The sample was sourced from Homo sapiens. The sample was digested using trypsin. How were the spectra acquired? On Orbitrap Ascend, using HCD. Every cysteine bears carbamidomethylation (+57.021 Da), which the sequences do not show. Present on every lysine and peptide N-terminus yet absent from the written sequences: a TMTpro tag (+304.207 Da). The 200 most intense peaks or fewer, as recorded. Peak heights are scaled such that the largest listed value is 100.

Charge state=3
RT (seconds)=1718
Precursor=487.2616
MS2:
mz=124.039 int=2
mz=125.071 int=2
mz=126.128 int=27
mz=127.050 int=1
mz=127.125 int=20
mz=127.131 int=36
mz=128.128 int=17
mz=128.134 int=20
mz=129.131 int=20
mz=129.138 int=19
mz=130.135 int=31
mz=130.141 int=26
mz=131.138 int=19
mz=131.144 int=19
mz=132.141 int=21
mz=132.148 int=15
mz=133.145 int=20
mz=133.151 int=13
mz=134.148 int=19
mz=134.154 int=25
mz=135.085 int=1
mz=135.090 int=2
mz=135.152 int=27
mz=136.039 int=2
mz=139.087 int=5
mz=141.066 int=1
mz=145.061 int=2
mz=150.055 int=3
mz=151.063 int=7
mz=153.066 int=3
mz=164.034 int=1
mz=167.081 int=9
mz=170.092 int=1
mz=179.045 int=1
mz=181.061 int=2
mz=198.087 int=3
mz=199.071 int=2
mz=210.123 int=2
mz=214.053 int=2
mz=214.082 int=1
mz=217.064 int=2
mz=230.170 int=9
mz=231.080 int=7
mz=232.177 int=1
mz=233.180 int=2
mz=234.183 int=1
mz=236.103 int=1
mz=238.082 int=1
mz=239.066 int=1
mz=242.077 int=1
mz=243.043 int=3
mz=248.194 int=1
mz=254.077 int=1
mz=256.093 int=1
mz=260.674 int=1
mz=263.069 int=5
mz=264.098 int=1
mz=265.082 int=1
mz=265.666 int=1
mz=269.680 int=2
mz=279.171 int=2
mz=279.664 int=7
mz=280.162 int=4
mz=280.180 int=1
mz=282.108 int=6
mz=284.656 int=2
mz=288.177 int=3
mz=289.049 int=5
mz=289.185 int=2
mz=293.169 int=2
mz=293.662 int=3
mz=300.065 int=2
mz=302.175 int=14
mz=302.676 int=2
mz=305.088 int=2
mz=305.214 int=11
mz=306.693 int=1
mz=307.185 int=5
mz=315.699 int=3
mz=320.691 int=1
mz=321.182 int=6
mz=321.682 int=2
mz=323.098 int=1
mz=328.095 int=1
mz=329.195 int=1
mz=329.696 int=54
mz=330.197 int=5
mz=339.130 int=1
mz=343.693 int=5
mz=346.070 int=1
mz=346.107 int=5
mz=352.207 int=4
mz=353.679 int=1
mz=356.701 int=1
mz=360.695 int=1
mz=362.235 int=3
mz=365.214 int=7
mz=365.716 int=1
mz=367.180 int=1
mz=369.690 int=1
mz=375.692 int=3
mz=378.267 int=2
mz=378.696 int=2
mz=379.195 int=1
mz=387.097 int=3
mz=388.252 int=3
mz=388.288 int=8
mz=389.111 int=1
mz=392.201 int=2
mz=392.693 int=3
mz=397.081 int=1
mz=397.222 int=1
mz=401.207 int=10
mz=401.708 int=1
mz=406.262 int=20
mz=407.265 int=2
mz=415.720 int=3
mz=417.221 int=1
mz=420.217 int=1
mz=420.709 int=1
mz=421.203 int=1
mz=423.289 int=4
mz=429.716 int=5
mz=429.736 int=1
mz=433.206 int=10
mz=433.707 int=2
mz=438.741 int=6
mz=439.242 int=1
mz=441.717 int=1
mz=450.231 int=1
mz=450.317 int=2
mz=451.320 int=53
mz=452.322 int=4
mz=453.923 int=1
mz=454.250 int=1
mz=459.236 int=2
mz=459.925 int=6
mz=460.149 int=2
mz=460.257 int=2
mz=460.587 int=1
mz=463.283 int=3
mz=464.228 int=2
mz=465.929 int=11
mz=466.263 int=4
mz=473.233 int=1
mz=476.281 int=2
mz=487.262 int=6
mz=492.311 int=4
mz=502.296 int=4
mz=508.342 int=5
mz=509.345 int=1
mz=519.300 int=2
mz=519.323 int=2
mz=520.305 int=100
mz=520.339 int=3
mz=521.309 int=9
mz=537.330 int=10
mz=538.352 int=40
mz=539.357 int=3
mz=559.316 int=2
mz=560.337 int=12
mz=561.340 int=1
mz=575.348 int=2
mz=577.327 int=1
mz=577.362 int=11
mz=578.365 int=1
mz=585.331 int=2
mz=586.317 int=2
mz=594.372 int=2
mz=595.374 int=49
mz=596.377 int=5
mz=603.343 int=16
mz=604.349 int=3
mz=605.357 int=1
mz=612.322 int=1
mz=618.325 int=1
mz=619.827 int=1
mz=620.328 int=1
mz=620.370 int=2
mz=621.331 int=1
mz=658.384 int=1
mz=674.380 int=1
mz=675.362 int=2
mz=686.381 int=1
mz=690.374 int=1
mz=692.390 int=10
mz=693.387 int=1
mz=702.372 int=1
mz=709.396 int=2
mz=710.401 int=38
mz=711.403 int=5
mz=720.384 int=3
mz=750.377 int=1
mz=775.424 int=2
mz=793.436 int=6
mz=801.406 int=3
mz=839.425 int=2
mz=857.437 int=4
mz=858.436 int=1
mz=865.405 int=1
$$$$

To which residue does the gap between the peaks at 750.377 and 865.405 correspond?
It works out to 115.028, which fits aspartate (D) (residue mass 115.027).

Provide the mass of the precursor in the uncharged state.
It is 1458.763 Da, since (m/z − 1.00728) × 3 gives that value.

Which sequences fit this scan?
GVECDGSK - 0.98

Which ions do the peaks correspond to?
y1 +K at 451.320, y2 +S at 538.352, y2^2+ at 269.680, y3 +G at 595.374, y4 +D at 710.401, b1 +G at 362.235, b4 +VEC at 750.377, b5 +D at 865.405, y2-H2O at 520.339, y2-H2O^2+ at 260.674, y3-H2O at 577.362, y3-H2O^2+ at 289.185, y4-H2O at 692.390, precursor^3+ at 487.262, whole tag at 305.214, reporter ion at 126.128, reporter ion at 127.125, reporter ion at 127.131, reporter ion at 128.128, reporter ion at 128.134, reporter ion at 129.131, reporter ion at 129.138, reporter ion at 130.135, reporter ion at 130.141, reporter ion at 131.138, reporter ion at 131.144, reporter ion at 132.141, reporter ion at 132.148, reporter ion at 133.145, reporter ion at 133.151, reporter ion at 134.148, reporter ion at 134.154, reporter ion at 135.152, y1 isotope at 452.322, y2 isotope at 539.357, y3-H2O isotope at 578.365, y3 isotope at 596.377, y4-H2O isotope at 693.387, y4 isotope at 711.403